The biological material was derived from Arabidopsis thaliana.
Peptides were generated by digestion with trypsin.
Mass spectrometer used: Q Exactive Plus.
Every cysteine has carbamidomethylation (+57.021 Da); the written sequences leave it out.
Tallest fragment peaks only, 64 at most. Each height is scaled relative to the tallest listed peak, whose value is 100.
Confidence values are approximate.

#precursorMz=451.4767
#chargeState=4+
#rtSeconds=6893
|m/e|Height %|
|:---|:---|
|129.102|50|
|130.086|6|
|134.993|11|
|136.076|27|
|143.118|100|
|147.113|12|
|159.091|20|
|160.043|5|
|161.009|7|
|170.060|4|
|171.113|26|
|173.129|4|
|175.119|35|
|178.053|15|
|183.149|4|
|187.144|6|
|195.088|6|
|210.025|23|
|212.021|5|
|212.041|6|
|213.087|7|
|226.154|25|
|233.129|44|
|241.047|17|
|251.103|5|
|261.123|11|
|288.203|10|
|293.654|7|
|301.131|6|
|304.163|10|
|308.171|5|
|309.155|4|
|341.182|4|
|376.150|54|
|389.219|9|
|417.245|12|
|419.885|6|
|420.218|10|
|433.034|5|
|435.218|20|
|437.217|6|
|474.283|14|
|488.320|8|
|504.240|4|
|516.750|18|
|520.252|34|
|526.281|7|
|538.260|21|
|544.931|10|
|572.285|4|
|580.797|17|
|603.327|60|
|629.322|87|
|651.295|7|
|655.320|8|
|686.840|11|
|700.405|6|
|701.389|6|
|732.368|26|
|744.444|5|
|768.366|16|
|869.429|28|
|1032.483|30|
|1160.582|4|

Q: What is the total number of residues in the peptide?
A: Residue count: 14.

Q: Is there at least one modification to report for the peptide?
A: Nope.

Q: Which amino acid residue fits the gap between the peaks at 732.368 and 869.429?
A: Subtraction gives 137.061, which matches the residue mass of histidine (H) (137.059).

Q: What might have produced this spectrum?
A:
  AVPYDPKYHEEWIR (confident)

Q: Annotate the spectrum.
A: [(136.076, "imm(Y)"), (143.118, "a2"), (159.091, "imm(W)"), (171.113, "b2"), (175.119, "y1"), (213.087, "int(DP)"), (226.154, "int(PK)"), (233.129, "int(PY-CO)"), (261.123, "int(PY)"), (288.203, "y2"), (293.654, "y4-NH3++"), (301.131, "int(YH)"), (341.182, "int(DPK)"), (376.150, "int(PYD)"), (389.219, "int(PKY)"), (419.885, "y9+++"), (435.218, "y6++"), (474.283, "y3"), (516.750, "y7++"), (526.281, "int(PKYH)"), (544.931, "y12+++"), (572.285, "y8-NH3++"), (580.797, "y8++"), (603.327, "y4"), (629.322, "y9++"), (655.320, "int(PKYHE)"), (686.840, "y10++"), (732.368, "y5"), (768.366, "y11++"), (869.429, "y6"), (1032.483, "y7"), (1160.582, "y8")]

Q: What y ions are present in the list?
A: y1, y2, y3, y4, y5, y6, y7, y8, y9, y10, y11 and y12.

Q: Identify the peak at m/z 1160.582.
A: m/z 1160.582: y8, the last 8 residues (KYHEEWIR), charge 1+.

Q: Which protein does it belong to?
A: Multiple organellar RNA editing factor 8, chloroplastic/mitochondrial (MORF8, Q9LKA5), residues 193 to 206 (not unique: other genes encoding it, 9).